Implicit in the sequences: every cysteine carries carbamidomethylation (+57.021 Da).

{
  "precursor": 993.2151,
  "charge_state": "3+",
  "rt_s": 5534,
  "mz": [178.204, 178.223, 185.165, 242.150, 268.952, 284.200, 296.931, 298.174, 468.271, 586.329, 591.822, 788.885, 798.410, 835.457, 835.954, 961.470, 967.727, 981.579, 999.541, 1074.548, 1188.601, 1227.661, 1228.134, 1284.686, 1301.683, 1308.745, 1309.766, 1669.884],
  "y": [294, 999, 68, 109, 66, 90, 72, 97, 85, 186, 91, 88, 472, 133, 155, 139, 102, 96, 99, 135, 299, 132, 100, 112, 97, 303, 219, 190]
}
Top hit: GILQLDK(gg)VDVIPVTAINLYPDGPEKR
Confidence in the match: 90%
Competing matches: none in contention
Modifications: a diglycine remnant of ubiquitin on K7; Formula: C134H221N35O41; Matched intensity: 50%; Bond coverage: 9 of 25; Organism: Homo sapiens; Observed mass: 2976.623 Da; Order taken from the database: G1-L3, Q4-V8, D9-I11, P12-A15, P20-D21, G22-R26
Marked peaks:
y5 586.329
y7 798.410
y8 961.470
y9 1074.548
y10 1188.601
y11 1301.683
y15 1669.884
y15^2 835.457
b3 284.200
b8 981.579
b11 1308.745
internal-LQ 242.150
internal-PVT 298.174
y15^2 iso1 835.954

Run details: Material from Homo sapiens was analysed. Sample details: strain: HEK293T; material: cells; genotype: mysterin RING finger and RZ finger mutant (H4014N/H4509A) overexpression; extract: K-ε-GG ubiquitin remnant peptide enrichment. Cleavage enzyme: trypsin. Run on Orbitrap Fusion Lumos, fragmented with HCD.